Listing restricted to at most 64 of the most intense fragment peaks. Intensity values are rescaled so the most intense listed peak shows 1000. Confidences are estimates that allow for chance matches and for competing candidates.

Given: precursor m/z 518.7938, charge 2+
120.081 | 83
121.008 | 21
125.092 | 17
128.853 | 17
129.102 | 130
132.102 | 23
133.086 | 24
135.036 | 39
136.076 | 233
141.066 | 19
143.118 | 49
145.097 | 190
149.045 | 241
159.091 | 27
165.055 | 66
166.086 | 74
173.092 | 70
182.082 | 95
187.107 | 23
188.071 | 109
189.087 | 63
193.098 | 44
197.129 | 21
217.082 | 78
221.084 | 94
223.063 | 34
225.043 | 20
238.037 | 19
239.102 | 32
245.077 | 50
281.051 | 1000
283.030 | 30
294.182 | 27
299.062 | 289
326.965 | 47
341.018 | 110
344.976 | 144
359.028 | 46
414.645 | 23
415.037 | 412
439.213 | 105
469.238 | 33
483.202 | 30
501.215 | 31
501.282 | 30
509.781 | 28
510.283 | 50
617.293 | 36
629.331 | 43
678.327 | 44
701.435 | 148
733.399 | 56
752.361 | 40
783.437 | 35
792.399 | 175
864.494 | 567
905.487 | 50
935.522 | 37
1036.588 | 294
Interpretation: TAYTRAQLL 0.98
Mods: none
Error: +1.7 ppm
Intensity explained: 26%
Backbone bonds with an ion: 5 of 8
Source protein: Pancreas/duodenum homeobox protein 1 (PDX1, P52945)
Location: 151-159
Protein's organism: Homo sapiens
Measured neutral mass: 1035.573 Da
Residues whose order the peaks leave open: T4-Q7
Fragment matches: {"y1": 132.10, "imm(Y)": 136.08, "a2": 145.10, "b2": 173.09, "parent-H2O++": 509.78, "parent-NH3++": 510.28, "y6": 701.44, "b7": 792.40, "y7": 864.49, "b8": 905.49, "y8": 935.52}

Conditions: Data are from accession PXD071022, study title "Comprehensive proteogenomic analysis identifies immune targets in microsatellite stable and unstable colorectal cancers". Source organism: Homo sapiens. The sample: material: primary tumor tissue (large intestine); clinical group: colorectal adenocarcinoma; extract: HLA class I peptides (W6/32 immunoprecipitation). The peptides went into the measurement without being digested by a protease. The instrument used was Orbitrap Ascend.